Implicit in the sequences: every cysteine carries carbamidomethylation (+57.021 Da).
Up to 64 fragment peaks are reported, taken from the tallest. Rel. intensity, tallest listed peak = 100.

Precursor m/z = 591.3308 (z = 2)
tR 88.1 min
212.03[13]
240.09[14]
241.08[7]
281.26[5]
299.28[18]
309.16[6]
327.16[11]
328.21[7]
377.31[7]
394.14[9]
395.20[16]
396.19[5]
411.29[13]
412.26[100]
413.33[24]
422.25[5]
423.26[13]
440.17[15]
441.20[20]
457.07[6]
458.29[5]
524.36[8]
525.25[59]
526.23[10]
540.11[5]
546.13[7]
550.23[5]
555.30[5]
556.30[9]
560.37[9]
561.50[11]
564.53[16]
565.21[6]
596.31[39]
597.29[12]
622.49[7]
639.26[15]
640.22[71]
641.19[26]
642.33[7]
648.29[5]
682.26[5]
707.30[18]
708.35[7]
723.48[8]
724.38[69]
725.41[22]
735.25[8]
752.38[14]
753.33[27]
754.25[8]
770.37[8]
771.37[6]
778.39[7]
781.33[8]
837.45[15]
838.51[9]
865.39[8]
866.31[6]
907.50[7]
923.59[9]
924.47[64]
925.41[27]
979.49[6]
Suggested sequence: QESLQAILNR[+10.0083] (confidence 99%)
Mods: a heavy SILAC label on R10 | Elemental formula: C43[13C]6H86N12[15N]4O17 | Monoisotopic mass: 1180.6440 Da | Error: +2.6 ppm | Explained intensity: 72% | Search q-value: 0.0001 | Protein match: Microtubule-actin cross-linking factor 1, isoforms 1/2/3/4/5 (MACF1, Q9UPN3) | Observed mass: 1180.647 Da | Residues the ladder does not order: Q1-E2, L8-R10
Fragment matches: b(2)-18 (240.09); b(3)-18 (327.16); y(3)-18 (394.14); y(3)-17 (395.20); y(3)-17 13C (396.19); y(3) (412.26); y(3) 13C (413.33); b(4)-18 (440.17); b(4)-17 (441.20); y(4) (525.25); y(4) 13C (526.23); y(5) (596.31); y(5) 13C (597.29); b(6)-18 (639.26); b(6)-17 (640.22); b(6)-17 13C (641.19); y(6) (724.38); y(6) 13C (725.41); b(7)-18 (752.38); b(7)-17 (753.33); b(7)-17 13C (754.25); b(7) (770.37); y(7) (837.45); y(7) 13C (838.51); b(8)-18 (865.39); y(8)-17 (907.50); y(8) (924.47); y(8) 13C (925.41); b(9)-18 (979.49)

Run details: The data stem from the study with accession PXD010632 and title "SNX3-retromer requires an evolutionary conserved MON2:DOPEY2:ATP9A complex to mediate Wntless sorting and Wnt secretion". Organism(s): Homo sapiens. Recorded for this sample: strain: RPE-1; material: cell lysate; extract: GFP nanotrap immunoprecipitation; silac channels: GFP (light), GFP-SNX3 (medium), GFP-SNX12 (heavy). Proteins were cut into peptides with trypsin. Instrument: LTQ Orbitrap Velos, CID. Fragment masses are of low resolution, good to about 0.5 m/z.